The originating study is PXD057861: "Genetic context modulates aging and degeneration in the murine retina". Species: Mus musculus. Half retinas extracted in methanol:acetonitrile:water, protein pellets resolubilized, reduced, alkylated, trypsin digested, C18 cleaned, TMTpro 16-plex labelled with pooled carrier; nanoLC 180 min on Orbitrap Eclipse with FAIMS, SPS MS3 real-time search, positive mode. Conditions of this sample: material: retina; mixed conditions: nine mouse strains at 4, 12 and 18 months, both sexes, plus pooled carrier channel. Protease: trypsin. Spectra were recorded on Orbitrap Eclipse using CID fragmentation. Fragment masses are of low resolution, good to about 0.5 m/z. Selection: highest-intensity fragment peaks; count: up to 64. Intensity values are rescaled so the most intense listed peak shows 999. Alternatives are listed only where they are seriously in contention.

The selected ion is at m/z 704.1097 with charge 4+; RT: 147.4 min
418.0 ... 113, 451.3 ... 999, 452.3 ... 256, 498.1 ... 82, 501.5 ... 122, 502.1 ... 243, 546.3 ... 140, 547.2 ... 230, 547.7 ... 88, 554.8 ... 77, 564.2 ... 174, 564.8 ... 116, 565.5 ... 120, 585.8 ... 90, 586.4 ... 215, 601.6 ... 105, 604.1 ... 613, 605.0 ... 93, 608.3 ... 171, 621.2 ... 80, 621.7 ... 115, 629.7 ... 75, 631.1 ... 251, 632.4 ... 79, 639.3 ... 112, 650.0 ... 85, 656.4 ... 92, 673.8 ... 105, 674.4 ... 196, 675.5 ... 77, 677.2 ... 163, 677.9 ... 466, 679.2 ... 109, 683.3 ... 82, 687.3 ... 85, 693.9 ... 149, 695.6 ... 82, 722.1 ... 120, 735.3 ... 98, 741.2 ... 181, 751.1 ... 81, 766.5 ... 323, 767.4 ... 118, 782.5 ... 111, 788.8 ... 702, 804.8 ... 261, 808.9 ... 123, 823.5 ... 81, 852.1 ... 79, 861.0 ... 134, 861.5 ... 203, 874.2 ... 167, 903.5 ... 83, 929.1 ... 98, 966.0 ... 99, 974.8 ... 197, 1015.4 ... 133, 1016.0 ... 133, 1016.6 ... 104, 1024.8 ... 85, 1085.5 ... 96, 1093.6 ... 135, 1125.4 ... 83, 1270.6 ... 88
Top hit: (tmtpro)-LQQC(cam)C(cam)VLFDFMDSVSDLK(tmtpro) - secure, 99%
Mods: a TMTpro tag on the N-terminus, carbamidomethylation on C4, carbamidomethylation on C5 and a TMTpro tag on K18
Share of listed intensity explained: 32%
Cleavages seen: 8 of 17
From protein: Serine/threonine-protein phosphatase 2A 56 kDa regulatory subunit alpha isoform (Ppp2r5a, Q6PD03)
Position in protein: 75-92
Neutral mass: 2812.410 Da
Fragment matches:
418.0 ... 113 = ?, 451.3 ... 999 = y1+, 452.3 ... 256 = y1+ M+1, 498.1 ... 82 = ?, 501.5 ... 122 = ?, 502.1 ... 243 = ?, 546.3 ... 140 = b2+, 547.2 ... 230 = ?, 547.7 ... 88 = ?, 554.8 ... 77 = ?, 564.2 ... 174 = ?, 564.8 ... 116 = ?, 565.5 ... 120 = ?, 585.8 ... 90 = ?, 586.4 ... 215 = ?, 601.6 ... 105 = ?, 604.1 ... 613 = b7++, 605.0 ... 93 = ?, 608.3 ... 171 = ?, 621.2 ... 80 = ?, 621.7 ... 115 = ?, 629.7 ... 75 = ?, 631.1 ... 251 = ?, 632.4 ... 79 = ?, 639.3 ... 112 = ?, 650.0 ... 85 = ?, 656.4 ... 92 = b3-H2O+, 673.8 ... 105 = y9++, 674.4 ... 196 = b3+, 675.5 ... 77 = b3+ M+1, 677.2 ... 163 = ?, 677.9 ... 466 = ?, 679.2 ... 109 = ?, 683.3 ... 82 = ?, 687.3 ... 85 = ?, 693.9 ... 149 = ?, 695.6 ... 82 = ?, 722.1 ... 120 = ?, 735.3 ... 98 = ?, 741.2 ... 181 = ?, 751.1 ... 81 = ?, 766.5 ... 323 = y4+, 767.4 ... 118 = y4+ M+1, 782.5 ... 111 = ?, 788.8 ... 702 = ?, 804.8 ... 261 = ?, 808.9 ... 123 = b10++, 823.5 ... 81 = ?, 852.1 ... 79 = y12-H2O++, 861.0 ... 134 = y12++, 861.5 ... 203 = ?, 874.2 ... 167 = ?, 903.5 ... 83 = ?, 929.1 ... 98 = ?, 966.0 ... 99 = ?, 974.8 ... 197 = ?, 1015.4 ... 133 = ?, 1016.0 ... 133 = ?, 1016.6 ... 104 = ?, 1024.8 ... 85 = ?, 1085.5 ... 96 = ?, 1093.6 ... 135 = b6+, 1125.4 ... 83 = ?, 1270.6 ... 88 = ?